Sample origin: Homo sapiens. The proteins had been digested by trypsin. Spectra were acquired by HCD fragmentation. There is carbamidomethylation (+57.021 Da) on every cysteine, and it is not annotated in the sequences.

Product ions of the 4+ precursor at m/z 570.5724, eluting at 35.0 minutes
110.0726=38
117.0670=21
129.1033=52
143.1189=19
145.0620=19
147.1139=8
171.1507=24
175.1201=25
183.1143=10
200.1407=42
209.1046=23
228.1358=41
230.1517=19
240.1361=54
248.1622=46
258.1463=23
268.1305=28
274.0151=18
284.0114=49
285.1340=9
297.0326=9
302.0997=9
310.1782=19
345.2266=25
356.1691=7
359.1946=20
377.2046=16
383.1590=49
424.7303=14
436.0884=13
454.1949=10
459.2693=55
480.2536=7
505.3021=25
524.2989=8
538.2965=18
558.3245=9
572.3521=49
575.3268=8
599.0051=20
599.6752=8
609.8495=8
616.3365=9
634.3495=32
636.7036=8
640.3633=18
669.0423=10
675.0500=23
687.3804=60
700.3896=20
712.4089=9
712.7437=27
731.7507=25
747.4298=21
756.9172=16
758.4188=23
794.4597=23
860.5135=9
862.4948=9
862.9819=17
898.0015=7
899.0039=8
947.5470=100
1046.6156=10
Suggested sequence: SGLNIAHFKQHVSIIEKETK (99%)
Modified residues: none
Elemental formula: C102H167N29O30
Precursor mass error: +7.5 ppm
Bond coverage: 14 of 19
From protein: Lanosterol 14-alpha demethylase (CYP51A1, Q16850)
Organism: Homo sapiens
Observed mass: 2278.260 Da
Stretches of unproven order: S1-G2, H7-H11
Fragment matches:
| m/z | ion |
|---|---|
| 110.07 | imm. H |
| 117.07 | a2 |
| 129.10 | y1-18 |
| 145.06 | b2 |
| 147.11 | y1 |
| 230.15 | a3 |
| 240.14 | b3-18 |
| 248.16 | y2 |
| 258.15 | b3 |
| 359.19 | y3-18 |
| 377.20 | y3 |
| 505.30 | y4 |
| 538.30 | b6-18 |
| 575.33 | y14^3 |
| 599.01 | y15^3 |
| 616.34 | y5-18 |
| 634.35 | y5 |
| 636.70 | y16^3 |
| 712.41 | y18^3 |
| 747.43 | y6 |
| 758.42 | b14-17^2 |
| 860.51 | y7 |
| 898.00 | y15^2 |
| 947.55 | y8 |
| 1046.62 | y9 |